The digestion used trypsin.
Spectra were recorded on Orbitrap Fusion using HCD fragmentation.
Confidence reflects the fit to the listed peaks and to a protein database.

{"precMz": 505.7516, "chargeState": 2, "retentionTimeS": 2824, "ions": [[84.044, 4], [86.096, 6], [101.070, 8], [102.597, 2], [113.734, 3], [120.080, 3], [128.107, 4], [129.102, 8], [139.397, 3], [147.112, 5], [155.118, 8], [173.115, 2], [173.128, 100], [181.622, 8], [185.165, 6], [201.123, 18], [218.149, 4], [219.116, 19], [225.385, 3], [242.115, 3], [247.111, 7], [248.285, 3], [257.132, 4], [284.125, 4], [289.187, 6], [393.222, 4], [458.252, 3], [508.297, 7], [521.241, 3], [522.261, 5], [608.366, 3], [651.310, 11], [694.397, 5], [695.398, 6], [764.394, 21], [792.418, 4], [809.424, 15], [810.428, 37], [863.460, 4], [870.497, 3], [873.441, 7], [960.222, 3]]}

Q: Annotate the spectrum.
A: 393.222 is y3+, 522.261 is y4+, 651.310 is y5+, 764.394 is y6+, 863.460 is y7+, 247.111 is b2+, 219.116 is a2+, 84.044 is imm(E-H2O), 86.096 is imm(L/I), 120.080 is imm(F)

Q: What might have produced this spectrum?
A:
1) M(ox)VIEEAFR | confident, 99%